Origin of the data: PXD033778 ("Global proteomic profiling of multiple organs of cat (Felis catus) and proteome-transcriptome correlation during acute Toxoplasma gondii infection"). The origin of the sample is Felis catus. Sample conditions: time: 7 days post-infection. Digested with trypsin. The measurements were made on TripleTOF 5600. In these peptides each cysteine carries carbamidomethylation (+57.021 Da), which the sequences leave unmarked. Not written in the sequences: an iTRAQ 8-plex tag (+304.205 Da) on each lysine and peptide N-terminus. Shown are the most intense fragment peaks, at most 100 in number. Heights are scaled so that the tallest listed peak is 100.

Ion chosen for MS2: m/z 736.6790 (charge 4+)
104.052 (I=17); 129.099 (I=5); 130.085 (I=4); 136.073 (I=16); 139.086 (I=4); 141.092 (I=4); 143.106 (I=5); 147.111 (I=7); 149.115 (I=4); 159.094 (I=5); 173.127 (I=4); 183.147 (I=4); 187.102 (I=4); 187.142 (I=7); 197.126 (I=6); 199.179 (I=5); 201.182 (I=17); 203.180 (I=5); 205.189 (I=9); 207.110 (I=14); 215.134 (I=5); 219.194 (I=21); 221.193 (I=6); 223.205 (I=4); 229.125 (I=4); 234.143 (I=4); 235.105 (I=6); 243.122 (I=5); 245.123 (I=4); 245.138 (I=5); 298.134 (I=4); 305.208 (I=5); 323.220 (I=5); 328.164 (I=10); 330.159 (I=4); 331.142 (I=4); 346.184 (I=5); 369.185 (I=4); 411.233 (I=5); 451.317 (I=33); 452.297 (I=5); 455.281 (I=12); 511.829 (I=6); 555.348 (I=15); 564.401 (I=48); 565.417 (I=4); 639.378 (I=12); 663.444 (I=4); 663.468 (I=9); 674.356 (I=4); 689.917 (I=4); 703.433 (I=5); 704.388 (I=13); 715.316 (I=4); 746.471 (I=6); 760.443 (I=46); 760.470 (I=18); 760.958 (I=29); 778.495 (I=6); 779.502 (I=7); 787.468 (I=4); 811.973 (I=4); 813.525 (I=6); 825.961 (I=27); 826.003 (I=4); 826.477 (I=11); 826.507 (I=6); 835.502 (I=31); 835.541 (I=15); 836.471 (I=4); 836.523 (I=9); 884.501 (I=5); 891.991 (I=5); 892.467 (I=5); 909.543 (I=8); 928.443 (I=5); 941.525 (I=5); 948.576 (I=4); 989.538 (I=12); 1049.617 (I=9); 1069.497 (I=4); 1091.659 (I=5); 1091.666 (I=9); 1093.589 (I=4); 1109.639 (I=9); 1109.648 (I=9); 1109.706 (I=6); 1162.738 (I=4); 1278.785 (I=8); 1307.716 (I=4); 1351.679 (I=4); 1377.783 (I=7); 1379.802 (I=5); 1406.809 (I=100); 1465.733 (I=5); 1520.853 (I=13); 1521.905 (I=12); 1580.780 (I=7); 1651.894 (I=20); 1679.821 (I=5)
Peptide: KGDLSPAELMMLTIGDVIK 99%
Modifications: only the fixed ones | Molecular formula: C110[13C]21H227N30[15N]3O37S2 | Precursor error: -2.8 ppm | Intensity explained: 39% | Bond coverage: 12 of 18 | Species: Felis catus
Annotated peaks: 1406.809 [b8] | 564.401 [y2] | 760.443 [b9++] | 451.317 [y1] | 825.961 [b10++] | 104.052 [immonium M] | 555.348 [b5++] | 704.388 [y10-NH3++] | 1520.853 [y11-NH3] | 639.378 [b7++] | 455.281 [b3++] | 989.538 [b13-H2O++] | 1091.666 [b5-H2O] | 663.468 [y3] | 778.495 [y4] | 511.829 [b4++] | 1162.738 [y8]